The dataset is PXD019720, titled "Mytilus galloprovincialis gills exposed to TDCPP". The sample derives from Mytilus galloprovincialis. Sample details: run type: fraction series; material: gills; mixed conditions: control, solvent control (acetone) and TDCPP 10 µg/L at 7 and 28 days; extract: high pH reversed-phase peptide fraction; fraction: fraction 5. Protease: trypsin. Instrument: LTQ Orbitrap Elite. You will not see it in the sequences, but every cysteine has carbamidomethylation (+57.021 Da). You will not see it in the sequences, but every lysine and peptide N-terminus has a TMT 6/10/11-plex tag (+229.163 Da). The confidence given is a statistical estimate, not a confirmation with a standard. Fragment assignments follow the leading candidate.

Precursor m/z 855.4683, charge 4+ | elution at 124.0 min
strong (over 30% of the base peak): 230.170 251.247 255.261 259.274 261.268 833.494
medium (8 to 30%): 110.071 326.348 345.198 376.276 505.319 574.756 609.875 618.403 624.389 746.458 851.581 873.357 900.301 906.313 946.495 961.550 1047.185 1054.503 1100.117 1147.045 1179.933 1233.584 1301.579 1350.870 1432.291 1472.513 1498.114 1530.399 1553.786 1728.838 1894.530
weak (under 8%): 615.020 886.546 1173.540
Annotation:
mz,ion
376.276,y1 +K
505.319,y2 +E
618.403,y3 +L
746.458,y4 +Q
833.494,y5 +S
961.550,y6 +Q
345.198,b1 +D
230.170,intact tag
Assignment: DKLSVCSDTSGDKYTIQSQLEK (90%)
Chemical formula: C136[13C]16H252N32[15N]4O49S
Precursor mass error: -0.9 ppm
Cleavages seen: 7 of 21
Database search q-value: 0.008
Taxon: Mytilus galloprovincialis